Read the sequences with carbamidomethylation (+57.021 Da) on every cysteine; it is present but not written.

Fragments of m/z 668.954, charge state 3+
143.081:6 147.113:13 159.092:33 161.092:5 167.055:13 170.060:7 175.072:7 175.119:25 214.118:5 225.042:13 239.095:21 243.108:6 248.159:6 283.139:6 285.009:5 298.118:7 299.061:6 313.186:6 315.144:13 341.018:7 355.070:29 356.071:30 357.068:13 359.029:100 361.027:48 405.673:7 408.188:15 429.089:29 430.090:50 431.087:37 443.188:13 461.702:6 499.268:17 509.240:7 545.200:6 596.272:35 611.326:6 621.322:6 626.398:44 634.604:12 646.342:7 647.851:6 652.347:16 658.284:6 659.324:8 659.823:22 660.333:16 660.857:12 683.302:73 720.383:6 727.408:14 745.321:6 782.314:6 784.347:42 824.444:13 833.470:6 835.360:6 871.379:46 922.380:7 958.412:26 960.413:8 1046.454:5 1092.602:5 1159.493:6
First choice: WQDDLSTGGSSSTSSTCTK
Conf.: 0.99
Mods: only the fixed ones
Formula: C79H125N23O36S
Intensity explained: 32%
From protein: One cut domain family member 2 (ONECUT2, O95948)
Location: 485-503
Taxon: Homo sapiens
Observed mass: 2003.840 Da
Order not fixed by the main ion series: W1-Q2
Peak assignments: 683.30 (y6), 871.38 (y8), 784.35 (y7), 596.27 (y5), 159.09 (W immonium), 958.41 (y9), 408.19 (y3), 315.14 (b2), 147.11 (y1), 960.41 (b9), 298.12 (b2-NH3), 509.24 (y4), 658.28 (b5), 545.20 (b4), 745.32 (b6), 248.16 (y2), 1159.49 (y12)

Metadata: Taxonomy: Homo sapiens. Conditions of this sample: strain: U2OS; treatment: untreated; time: 0 h; extract: His10-SUMO-2 conjugate purification (denaturing). The protease used was trypsin. The fragmentation method was HCD.